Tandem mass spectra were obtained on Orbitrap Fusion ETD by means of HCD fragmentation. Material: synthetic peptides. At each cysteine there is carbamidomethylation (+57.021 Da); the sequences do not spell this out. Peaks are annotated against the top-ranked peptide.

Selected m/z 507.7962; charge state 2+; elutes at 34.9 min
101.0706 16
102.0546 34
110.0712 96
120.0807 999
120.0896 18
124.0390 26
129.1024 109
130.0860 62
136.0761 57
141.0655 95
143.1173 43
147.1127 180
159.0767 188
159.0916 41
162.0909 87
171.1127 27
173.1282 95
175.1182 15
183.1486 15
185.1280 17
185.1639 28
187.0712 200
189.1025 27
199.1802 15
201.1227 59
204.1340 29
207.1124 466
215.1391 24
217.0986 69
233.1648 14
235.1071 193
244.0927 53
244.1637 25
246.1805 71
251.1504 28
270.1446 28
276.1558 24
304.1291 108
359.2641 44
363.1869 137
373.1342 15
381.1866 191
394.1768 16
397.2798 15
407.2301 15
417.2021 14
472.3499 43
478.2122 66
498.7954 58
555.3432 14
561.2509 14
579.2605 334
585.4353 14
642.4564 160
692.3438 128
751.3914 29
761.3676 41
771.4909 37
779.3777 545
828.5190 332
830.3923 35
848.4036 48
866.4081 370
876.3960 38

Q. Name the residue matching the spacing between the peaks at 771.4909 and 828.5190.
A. The spacing of 57.0281 matches glycine (G), whose residue mass is 57.0215.

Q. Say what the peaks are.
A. 102.0546 -> Imm-E, 129.1024 -> y1-18, 130.0860 -> y1-17, 147.1127 -> y1, 159.0767 -> a2, 187.0712 -> b2, 244.0927 -> b3, 246.1805 -> y2, 359.2641 -> y3, 373.1342 -> b4, 397.2798 -> int. GLLI, 472.3499 -> y4, 498.7954 -> p-18^2+, 585.4353 -> y5, 642.4564 -> y6, 751.3914 -> b8-18, 771.4909 -> y7, 828.5190 -> y8

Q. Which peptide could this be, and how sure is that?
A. {"GEGEGLLIVK": 0.99}

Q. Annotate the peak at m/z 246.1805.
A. Identity of m/z 246.1805: y2 - the last 2 residues (VK), charge 1+.

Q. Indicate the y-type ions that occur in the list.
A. y1, y2, y3, y4, y5, y6, y7 and y8.

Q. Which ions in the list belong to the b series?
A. b2, b3 and b4.